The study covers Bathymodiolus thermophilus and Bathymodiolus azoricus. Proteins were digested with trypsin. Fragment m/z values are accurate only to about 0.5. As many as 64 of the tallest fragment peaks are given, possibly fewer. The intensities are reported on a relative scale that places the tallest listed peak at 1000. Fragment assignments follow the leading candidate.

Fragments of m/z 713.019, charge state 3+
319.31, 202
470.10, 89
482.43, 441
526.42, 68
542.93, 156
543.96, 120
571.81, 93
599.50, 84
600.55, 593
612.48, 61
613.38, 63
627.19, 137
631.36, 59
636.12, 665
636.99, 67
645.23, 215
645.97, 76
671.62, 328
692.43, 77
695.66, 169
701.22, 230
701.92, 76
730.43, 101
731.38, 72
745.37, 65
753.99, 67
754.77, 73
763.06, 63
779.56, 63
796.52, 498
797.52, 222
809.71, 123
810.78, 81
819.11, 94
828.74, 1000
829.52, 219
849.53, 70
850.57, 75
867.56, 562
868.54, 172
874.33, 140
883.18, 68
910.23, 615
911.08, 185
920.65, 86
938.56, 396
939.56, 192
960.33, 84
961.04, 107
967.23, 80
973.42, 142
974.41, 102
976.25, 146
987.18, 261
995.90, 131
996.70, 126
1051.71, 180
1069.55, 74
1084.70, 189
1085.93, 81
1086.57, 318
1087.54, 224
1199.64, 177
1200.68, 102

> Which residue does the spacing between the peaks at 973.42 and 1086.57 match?
The gap comes to 113.15. The residue that fits is leucine or isoleucine (L/I), residue mass 113.08.

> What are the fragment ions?
319.31,y3 +TAK
482.43,y4 +Y
796.52,y7 +SNI
867.56,y8 +A
938.56,y9 +A
470.10,y9²⁺
1051.71,y10 +I
526.42,y10²⁺
753.99,y14²⁺
883.18,y16²⁺ +EE
976.25,y17²⁺ +W
631.36,b5
730.43,b6 +V
973.42,b8 +NE
1086.57,b9 +I
1199.64,b10 +I
600.55,b10²⁺
636.12,b11²⁺ +A
671.62,b12²⁺ +A
828.74,b15²⁺ +SNI
910.23,b16²⁺ +Y
692.43,y6-NH3
779.56,y7-NH3
849.53,y8-H2O
850.57,y8-NH3
695.66,y13-H2O²⁺
809.71,y15-H2O²⁺
967.23,y17-H2O²⁺
613.38,b5-H2O
1069.55,b9-NH3
763.06,b14-H2O²⁺
987.18,b18-H2O²⁺
797.52,y7 M+1
868.54,y8 M+1
939.56,y9 M+1
974.41,b8 M+1
1087.54,b9 M+1
1200.68,b10 M+1

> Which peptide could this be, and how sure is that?
ADWEEVNEIIAASNIYTAK - 0.99

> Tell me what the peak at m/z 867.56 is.
m/z 867.56 is assigned as y8, that is, the last 8 residues (ASNIYTAK), charge 1+.

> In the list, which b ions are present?
b5, b6, b8, b9, b10, b11, b12, b15 and b16.

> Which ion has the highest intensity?
The peak at m/z 828.74 is the ion b15²⁺, which here means the first 15 residues (ADWEEVNEIIAASNI), charge 2+.